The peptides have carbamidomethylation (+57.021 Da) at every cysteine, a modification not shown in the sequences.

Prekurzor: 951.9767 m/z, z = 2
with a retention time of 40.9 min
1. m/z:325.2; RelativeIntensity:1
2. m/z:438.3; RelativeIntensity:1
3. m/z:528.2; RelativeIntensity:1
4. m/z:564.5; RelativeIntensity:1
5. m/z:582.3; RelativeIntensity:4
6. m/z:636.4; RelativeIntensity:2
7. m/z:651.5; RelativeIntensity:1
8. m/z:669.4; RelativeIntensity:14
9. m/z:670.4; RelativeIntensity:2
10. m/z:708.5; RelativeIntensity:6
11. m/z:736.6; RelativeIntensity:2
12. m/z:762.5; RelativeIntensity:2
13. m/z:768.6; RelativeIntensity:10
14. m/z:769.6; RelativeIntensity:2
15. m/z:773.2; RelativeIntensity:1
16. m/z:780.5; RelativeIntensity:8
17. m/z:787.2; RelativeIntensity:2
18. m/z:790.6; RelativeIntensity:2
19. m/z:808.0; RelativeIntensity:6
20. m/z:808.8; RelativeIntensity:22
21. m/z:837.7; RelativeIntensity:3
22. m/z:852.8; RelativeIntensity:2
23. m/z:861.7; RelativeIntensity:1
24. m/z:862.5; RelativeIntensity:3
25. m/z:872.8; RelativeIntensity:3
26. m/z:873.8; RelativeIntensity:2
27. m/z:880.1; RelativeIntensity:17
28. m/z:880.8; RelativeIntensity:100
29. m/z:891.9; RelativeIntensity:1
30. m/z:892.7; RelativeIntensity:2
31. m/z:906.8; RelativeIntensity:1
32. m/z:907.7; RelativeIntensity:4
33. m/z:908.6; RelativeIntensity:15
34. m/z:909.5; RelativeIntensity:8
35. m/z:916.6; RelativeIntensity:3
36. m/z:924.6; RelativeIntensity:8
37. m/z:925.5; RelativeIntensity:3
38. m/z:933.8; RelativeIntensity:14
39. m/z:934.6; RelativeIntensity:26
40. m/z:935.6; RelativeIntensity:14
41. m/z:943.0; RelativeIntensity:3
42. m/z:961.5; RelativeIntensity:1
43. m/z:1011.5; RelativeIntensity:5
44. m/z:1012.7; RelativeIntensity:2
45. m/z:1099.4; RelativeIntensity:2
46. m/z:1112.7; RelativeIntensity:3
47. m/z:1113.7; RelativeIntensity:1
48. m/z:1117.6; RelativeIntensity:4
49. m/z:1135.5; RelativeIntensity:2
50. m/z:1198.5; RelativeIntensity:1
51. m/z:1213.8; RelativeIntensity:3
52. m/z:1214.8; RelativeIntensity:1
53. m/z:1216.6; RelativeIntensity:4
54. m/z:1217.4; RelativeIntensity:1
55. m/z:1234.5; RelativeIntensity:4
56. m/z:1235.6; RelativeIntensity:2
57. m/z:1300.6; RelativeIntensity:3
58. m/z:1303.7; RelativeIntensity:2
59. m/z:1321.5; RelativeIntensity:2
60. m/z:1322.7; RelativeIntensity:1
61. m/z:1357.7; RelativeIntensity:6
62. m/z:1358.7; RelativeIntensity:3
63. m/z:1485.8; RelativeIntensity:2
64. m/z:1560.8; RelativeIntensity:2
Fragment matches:
mz,ion
582.3,y6
669.4,y7 +S
768.6,y8 +V
924.6,y10 +GV
1011.5,y11 +S
1112.7,y12 +T
1213.8,y13 +T
1300.6,y14 +S
1357.7,y15 +G
1485.8,y17 +GA
837.7,y19 2+ +TS
908.6,y21 2+ +AA
1135.5,b14
1234.5,b15 +V
1117.6,b14-H2O
1216.6,b15-H2O
943.0,precursor-H2O 2+
670.4,y7 M+1
769.6,y8 M+1
925.5,y10 M+1
1012.7,y11 M+1
1113.7,y12 M+1
1214.8,y13 M+1
1217.4,b15-H2O M+1
1235.6,b15 M+1
1358.7,y15 M+1
Putative peptide: SAATSGAGSTTSGVVSGSLGSR[Label:13C(6)]
Match probability: 99%
Modifications: a heavy SILAC label on R22; Elemental formula: C68[13C]6H129N25O33; Mass error: +0.1 ppm; Cleavages seen: 12 of 21; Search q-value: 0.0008; Organism: Mus musculus; Neutral mass: 1901.939 Da; Residues whose order the peaks leave open: T4-S5, G6-A7, G13-V14, G17-R22

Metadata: This sample is of Mus musculus origin. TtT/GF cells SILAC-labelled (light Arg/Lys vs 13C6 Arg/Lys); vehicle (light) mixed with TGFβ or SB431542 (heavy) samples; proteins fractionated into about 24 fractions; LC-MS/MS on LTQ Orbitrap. Experimental condition: strain: TtT/GF; material: cultured cells; silac mix: vehicle (light) and SB431542 TGFβ receptor I inhibitor (heavy); fraction: fraction 21. Peptides were produced with trypsin as the protease. Measurements were performed with LTQ Orbitrap as the instrument. Fragment tolerance: 0.5 m/z.